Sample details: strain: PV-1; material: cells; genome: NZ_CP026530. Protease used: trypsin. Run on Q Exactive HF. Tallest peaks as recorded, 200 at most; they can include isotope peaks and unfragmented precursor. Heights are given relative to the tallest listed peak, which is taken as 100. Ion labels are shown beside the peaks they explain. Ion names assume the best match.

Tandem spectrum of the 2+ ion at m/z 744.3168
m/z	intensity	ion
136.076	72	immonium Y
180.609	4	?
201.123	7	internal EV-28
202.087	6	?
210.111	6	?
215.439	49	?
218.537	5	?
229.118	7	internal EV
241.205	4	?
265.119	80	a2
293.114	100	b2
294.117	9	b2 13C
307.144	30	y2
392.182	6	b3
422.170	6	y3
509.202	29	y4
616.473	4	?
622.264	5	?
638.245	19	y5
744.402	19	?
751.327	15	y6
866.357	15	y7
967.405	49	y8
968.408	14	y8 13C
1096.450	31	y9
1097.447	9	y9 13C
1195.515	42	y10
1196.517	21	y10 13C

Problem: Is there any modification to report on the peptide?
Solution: Yes, carbamidomethylation on C11.

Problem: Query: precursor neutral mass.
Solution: 1486.619 Da [(m/z − 1.00728) × 2].

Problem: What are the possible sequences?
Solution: YEVETDIESDC[Carbamidomethyl]K
Estimated probability: 99%
Competing matches: nothing close